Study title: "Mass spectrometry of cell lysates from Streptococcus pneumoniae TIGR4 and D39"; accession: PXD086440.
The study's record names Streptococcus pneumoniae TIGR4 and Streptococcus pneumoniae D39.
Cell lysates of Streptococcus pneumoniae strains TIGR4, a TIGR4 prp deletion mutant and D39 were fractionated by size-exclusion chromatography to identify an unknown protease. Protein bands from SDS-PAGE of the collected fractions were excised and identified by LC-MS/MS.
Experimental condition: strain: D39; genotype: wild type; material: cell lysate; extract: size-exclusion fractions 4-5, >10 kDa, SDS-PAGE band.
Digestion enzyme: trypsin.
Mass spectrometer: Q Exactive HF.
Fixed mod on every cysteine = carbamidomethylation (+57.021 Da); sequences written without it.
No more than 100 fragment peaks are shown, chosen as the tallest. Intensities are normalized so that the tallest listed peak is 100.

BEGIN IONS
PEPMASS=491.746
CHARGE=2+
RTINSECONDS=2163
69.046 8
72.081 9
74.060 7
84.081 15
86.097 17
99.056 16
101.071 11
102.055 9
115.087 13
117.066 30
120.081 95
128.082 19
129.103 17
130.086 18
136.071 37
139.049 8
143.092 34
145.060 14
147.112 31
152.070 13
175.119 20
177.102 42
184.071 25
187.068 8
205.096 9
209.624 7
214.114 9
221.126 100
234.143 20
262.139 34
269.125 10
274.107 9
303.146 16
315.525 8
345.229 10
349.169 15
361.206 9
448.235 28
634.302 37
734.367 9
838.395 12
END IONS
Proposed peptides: {"TFNATVDSK": 0.99}
PTMs: none
Share of listed intensity explained: 43%
Cleavages seen: 5 of 8
Organism: Streptococcus pneumoniae
Precursor neutral mass: 981.477 Da
Order not fixed by the main ion series: T1-F2, N3-T5
Assigned peaks: 147.112 (y1), 234.143 (y2), 349.169 (y3), 448.235 (y4), 734.367 (y7), 129.103 (y1-H2O), 130.086 (y1-NH3), 74.060 (a1), 221.126 (a2), 72.081 (imm. V), 84.081 (imm. K-NH3), 120.081 (imm. F)